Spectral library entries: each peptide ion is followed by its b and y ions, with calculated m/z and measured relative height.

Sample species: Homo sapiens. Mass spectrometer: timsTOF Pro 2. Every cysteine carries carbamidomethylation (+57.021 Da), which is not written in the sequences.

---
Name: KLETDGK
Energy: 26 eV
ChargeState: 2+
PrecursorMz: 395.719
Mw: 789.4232
mz: [319.16,371.23,420.21,549.25,587.30,644.33,662.34]
rel_int: [1000,325,612,925,650,625,975]
label: ["y3","b3","y4","y5","b5","b6","y6"]

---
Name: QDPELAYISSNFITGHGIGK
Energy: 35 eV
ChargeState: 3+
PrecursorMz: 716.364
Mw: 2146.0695
mz: [244.09,374.24,391.73,470.19,511.30,565.80,568.32,583.27,609.32,654.31,665.86,669.37,747.39,782.45,782.91,817.37,839.45,903.97,915.94,929.52,930.46,952.50,1217.63]
rel_int: [391,836,764,100,382,809,373,227,809,545,364,1000,255,364,255,555,127,409,236,600,209,100,327]
label: ["b2","y4","y8++","b4","y5","y11++","y6","b5","y12++","b6","y13++","y7","y14++","y8","y15++","b7","y16++","y17++","b17++","y9","b8","y18++","y12"]

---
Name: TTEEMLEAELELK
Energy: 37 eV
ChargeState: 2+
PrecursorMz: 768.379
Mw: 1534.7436
mz: [260.20,332.15,389.24,461.19,502.32,592.23,631.37,702.40,705.31,831.45,834.35,905.39,944.53,1075.57,1204.61,1333.66]
rel_int: [468,460,349,1000,238,492,270,611,333,722,79,381,262,190,278,190]
label: ["y2","b3","y3","b4","y4","b5","y5","y6","b6","y7","b7","b8","y8","y9","y10","y11"]

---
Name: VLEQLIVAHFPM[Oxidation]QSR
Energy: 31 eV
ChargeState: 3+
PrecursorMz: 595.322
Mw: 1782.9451
mz: [342.20,390.21,459.72,470.26,495.23,502.30,537.24,544.77,583.34,601.31,634.30,657.85,696.43,721.88,781.37,786.40,842.95,918.43,989.46,1088.53]
rel_int: [903,319,458,438,160,333,403,1000,243,368,438,472,76,354,285,674,424,215,146,306]
label: ["b3","y3","y7++","b4","y8++","b9++","y4","y9++","b5","y10++","y5","y11++","b6","y12++","y6","y13++","y14++","y7","y8","y9"]

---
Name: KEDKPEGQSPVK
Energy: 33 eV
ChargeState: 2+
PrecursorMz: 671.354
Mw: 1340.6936
mz: [373.17,501.27,558.32,615.35,744.39,841.44]
rel_int: [532,702,468,553,894,1000]
label: ["b3","b4","y5","y6","y7","y8"]

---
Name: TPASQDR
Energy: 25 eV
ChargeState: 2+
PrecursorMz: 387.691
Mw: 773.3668
mz: [199.11,270.14,290.15,418.20,505.24,576.27,600.26,673.33]
rel_int: [98,166,145,145,367,1000,118,213]
label: ["b2","b3","y2","y3","y4","y5","b6","y6"]

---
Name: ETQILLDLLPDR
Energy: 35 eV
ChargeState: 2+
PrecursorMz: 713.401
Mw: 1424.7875
mz: [231.10,359.16,387.20,472.24,500.28,585.32,613.37,698.41,728.39,841.48,926.52,954.56,1067.65]
rel_int: [255,538,651,1000,802,500,255,406,924,736,226,377,330]
label: ["b2","b3","y3","b4","y4","b5","y5","b6","y6","y7","b8","y8","y9"]

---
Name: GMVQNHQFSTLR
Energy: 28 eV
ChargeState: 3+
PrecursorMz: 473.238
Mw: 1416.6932
mz: [288.20,389.25,416.20,444.74,476.28,501.76,530.24,565.79,615.32,623.35,667.30,751.41,888.47,1002.51]
rel_int: [281,342,219,447,219,754,421,500,588,1000,316,807,307,211]
label: ["y2","y3","b4","y7++","y4","y8++","b5","y9++","y10++","y5","b6","y6","y7","y8"]

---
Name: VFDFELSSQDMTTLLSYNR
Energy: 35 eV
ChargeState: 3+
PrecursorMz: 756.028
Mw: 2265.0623
mz: [289.16,362.17,452.23,484.26,539.26,638.28,652.34,751.37,758.36,765.43,838.40,866.47,967.52,1053.49,1213.59]
rel_int: [90,297,269,310,441,83,1000,283,297,552,283,159,76,138,76]
label: ["y2","b3","y3","y8++","y4","b5","y5","b6","y13++","y6","b7","y7","y8","b9","y10"]

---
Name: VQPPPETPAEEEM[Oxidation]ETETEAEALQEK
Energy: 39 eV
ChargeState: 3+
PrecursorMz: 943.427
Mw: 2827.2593
mz: [276.16,404.21,422.24,517.30,519.29,588.34,648.34,717.38,749.38,788.41,917.46,917.47,1018.51,1040.45,1204.02,1301.07,1304.60]
rel_int: [1000,792,119,218,436,485,228,456,257,228,248,485,346,386,99,198,99]
label: ["y2","y3","b4","y4","b5","y5","b6","y6","b7","y7","y8","b9","y9","y18++","y21++","y23++","b12"]

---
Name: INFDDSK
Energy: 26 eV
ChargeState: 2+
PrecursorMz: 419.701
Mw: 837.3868
mz: [228.13,234.14,349.17,464.20,611.27,692.29,725.31]
rel_int: [302,441,728,338,434,191,1000]
label: ["b2","y2","y3","y4","y5","b6","y6"]

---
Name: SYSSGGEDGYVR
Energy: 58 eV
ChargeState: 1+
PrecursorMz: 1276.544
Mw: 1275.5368
mz: [437.25,494.27,609.30,840.30,1003.36]
rel_int: [270,1000,277,95,80]
label: ["y3","y4","y5","b9","b10"]